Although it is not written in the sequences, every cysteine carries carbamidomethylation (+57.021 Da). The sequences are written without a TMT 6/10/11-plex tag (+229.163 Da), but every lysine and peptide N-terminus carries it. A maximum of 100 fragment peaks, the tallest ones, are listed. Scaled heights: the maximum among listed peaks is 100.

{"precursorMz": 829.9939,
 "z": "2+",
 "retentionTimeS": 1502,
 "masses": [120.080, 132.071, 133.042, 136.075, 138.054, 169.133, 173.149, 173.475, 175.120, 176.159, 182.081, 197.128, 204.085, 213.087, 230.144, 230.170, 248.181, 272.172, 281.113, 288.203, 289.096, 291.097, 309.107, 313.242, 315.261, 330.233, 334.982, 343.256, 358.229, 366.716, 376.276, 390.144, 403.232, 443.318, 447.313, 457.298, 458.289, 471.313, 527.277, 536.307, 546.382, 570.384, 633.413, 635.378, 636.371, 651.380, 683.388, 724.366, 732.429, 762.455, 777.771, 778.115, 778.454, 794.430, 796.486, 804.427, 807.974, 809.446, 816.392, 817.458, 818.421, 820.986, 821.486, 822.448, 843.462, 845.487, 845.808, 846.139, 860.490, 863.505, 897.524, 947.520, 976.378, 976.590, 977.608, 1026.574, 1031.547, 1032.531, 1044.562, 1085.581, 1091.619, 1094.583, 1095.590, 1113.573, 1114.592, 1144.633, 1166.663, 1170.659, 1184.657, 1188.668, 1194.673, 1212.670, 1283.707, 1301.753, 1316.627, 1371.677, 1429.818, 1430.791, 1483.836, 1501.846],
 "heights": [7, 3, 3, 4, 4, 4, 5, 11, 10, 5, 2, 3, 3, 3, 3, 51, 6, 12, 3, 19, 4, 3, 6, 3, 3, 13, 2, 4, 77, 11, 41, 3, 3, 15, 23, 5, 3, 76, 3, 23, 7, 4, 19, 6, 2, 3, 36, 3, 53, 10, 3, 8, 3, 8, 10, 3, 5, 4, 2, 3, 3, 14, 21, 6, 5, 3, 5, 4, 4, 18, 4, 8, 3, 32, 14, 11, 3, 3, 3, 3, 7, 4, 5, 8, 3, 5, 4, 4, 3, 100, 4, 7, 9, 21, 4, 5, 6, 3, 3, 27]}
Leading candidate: QLPDLTESVAK [very strong]
Modified residues: only the fixed ones; Explained intensity: 59%; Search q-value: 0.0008; Species: Chlamydomonas reinhardtii; Precursor neutral mass: 1657.973 Da; Order not fixed by the main ion series: none
Annotation: 213.087 [internal PD], 230.170 [whole tag], 330.233 [a1], 358.229 [b1], 376.276 [y1], 443.318 [a2], 447.313 [y2], 471.313 [b2], 546.382 [y3], 633.413 [y4], 651.380 [y10^2+], 683.388 [b4], 762.455 [y5], 820.986 [prec-H2O^2+], 821.486 [prec-H2O^2+ M+1], 845.487 [y6-H2O], 863.505 [y6], 897.524 [b6], 976.590 [y7], 1026.574 [b7], 1091.619 [y8], 1095.590 [b8-H2O], 1170.659 [y9-H2O], 1188.668 [y9], 1212.670 [b9], 1283.707 [b10], 1301.753 [y10]

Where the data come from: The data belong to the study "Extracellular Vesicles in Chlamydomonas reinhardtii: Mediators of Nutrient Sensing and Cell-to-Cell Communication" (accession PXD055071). Species: Chlamydomonas reinhardtii. Conditions of this sample: material: extracellular vesicles from culture medium. The digest was prepared with trypsin. Instrument: Orbitrap Fusion; fragmentation: HCD.